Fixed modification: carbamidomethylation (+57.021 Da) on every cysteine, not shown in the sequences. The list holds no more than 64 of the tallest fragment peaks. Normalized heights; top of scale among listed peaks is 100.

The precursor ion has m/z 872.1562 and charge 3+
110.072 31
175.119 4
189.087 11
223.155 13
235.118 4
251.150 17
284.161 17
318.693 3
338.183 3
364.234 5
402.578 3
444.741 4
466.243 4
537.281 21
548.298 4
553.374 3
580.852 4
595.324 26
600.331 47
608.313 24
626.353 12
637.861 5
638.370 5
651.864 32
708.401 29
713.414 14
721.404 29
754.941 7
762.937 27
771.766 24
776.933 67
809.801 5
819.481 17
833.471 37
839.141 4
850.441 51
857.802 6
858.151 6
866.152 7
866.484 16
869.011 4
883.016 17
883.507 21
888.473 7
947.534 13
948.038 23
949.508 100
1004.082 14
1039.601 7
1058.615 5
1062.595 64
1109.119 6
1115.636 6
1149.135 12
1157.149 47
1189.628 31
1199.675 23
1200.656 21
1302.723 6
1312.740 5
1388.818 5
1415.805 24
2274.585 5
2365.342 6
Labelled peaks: {"110.072": "H immonium", "175.119": "y1", "189.087": "b2", "223.155": "internal LH-28", "251.150": "internal LH", "284.161": "b3-18", "338.183": "y2", "364.234": "internal ILH", "466.243": "y3", "537.281": "y4", "595.324": "b11^2", "600.331": "y10^2", "608.313": "y5", "651.864": "b12^2", "708.401": "b13^2", "713.414": "y12^2", "721.404": "y6", "771.766": "y20^3", "776.933": "b14^2", "833.471": "b15^2", "850.441": "y7", "866.152": "parent-18^3", "866.484": "parent-17^3", "883.016": "b16^2", "947.534": "b17^2", "948.038": "b17^2 iso1", "949.508": "y8", "1004.082": "b18^2", "1039.601": "b19^2", "1062.595": "y9", "1157.149": "y20^2", "1189.628": "b11", "1199.675": "y10", "1302.723": "b12", "1312.740": "y11", "1415.805": "b13"}
Proposed sequence: TSLPTPLRAHDILHLVELAAQYR
Est. probability: 99%
Modified residues: none | Chemical formula: C118H192N34O33 | Theoretical neutral mass: 2613.4391 Da | Precursor error: +2.9 ppm | Matched intensity: 81% | Backbone bonds with an ion: 14 of 22 | Protein's organism: Homo sapiens | Observed mass: 2613.447 Da

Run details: Biological source: Homo sapiens. Cleaved with trypsin. Fragmentation mode: HCD.